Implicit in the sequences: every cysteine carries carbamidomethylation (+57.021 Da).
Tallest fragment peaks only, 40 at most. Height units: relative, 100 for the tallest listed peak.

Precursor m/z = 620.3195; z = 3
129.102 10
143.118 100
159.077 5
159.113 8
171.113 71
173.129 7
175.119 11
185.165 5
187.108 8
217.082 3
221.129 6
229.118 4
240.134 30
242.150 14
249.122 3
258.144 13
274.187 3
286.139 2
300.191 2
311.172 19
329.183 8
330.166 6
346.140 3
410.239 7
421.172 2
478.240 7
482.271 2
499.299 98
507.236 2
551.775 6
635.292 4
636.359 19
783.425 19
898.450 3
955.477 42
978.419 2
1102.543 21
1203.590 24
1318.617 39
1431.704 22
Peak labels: 175.119 = y1, 274.187 = y2, 499.299 = y4, 636.359 = y5, 783.425 = y6, 898.450 = y7, 955.477 = y8, 478.240 = y8++, 1102.543 = y9, 551.775 = y9++, 1203.590 = y10, 1318.617 = y11, 1431.704 = y12, 171.113 = b2, 242.150 = b3, 329.183 = b4, 482.271 = y4-NH3, 311.172 = b4-H2O, 410.239 = b5-H2O, 143.118 = a2, 159.077 = internal AS, 159.113 = internal SV-CO, 187.108 = internal SV, 217.082 = internal DT, 221.129 = internal TF-CO, 229.118 = internal LD, 240.134 = internal VAS-H2O, 249.122 = internal TF, 258.144 = internal VAS, 300.191 = internal SVL, 330.166 = internal LDT, 421.172 = internal DTFG
Rank 1: AVASVLDTFGDFHPQVR, 99%
Mods: none; Chemical formula: C84H127N23O25; Monoisotopic mass: 1857.9373 Da; Explained intensity: 95%; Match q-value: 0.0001; Protein match: Oligoendopeptidase, pepF/M3 family (pepF, A0A060HNG9); Position in protein: 334-350

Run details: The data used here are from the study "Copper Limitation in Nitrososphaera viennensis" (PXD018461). The biological source of the sample is Nitrososphaera viennensis EN76. Sample conditions: strain: EN76; material: cells; treatment: copper limitation (TETA chelator); time: 13 days; extract: TRIzol protein extract. Digested with trypsin. Source instrument: Q Exactive Plus. Fragments with a clear isotope pattern were recalculated as singly charged ions.